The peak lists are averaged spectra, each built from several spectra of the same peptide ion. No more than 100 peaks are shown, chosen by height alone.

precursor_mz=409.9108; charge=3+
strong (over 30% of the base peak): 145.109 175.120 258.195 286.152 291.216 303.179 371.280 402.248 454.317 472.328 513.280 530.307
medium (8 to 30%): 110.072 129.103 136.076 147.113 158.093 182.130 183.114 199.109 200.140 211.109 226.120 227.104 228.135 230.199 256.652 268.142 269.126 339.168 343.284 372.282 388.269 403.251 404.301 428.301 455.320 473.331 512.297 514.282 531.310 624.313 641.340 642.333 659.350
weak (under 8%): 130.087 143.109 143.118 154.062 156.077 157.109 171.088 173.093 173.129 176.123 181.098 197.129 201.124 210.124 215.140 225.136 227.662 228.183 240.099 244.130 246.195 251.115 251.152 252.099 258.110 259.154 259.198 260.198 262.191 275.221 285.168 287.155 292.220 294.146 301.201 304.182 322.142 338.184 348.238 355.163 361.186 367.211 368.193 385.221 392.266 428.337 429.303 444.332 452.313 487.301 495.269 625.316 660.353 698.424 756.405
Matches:
1) [+144.1021]-LITPEQVQR (prob. 0.99)
PTMs: an iTRAQ 4-plex tag on the N-terminus
Elemental formula: C51[13C]3H94N15[15N]O16
Monoisotopic mass: 1226.7105 Da
Explained intensity: 69%
Backbone bonds with an ion: 8 of 8
Labelled peaks:
| m/z | ion |
|---|---|
| 145.109 | intact tag |
| 157.109 | y1-H2O |
| 158.093 | y1-NH3 |
| 175.120 | y1 |
| 176.123 | y1 M+1 |
| 181.098 | TP-H2O internal |
| 197.129 | IT-H2O internal |
| 199.109 | TP internal |
| 200.140 | QV-CO internal |
| 215.140 | IT internal |
| 227.104 | PE internal |
| 228.135 | QV internal |
| 230.199 | a1 |
| 240.099 | EQ-H2O internal |
| 258.110 | EQ internal |
| 258.195 | b1 |
| 259.198 | b1 M+1 |
| 285.168 | y2-H2O |
| 286.152 | y2-NH3 |
| 287.155 | y2-NH3 M+1 |
| 303.179 | y2 |
| 304.182 | y2 M+1 |
| 343.284 | a2 |
| 355.163 | PEQ internal |
| 371.280 | b2 |
| 372.282 | b2 M+1 |
| 385.221 | y3-NH3 |
| 402.248 | y3 |
| 403.251 | y3 M+1 |
| 444.332 | a3 |
| 454.317 | b3-H2O |
| 455.320 | b3-H2O M+1 |
| 472.328 | b3 |
| 473.331 | b3 M+1 |
| 512.297 | y4-H2O |
| 513.280 | y4-NH3 |
| 514.282 | y4-NH3 M+1 |
| 530.307 | y4 |
| 531.310 | y4 M+1 |
| 641.340 | y5-H2O |
| 642.333 | y5-H2O M+1 |
| 659.350 | y5 |
| 660.353 | y5 M+1 |
| 698.424 | b5 |
| 756.405 | y6 |

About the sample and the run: The biological source of the sample is Plasmodium falciparum. The experiment used HCD for fragmentation.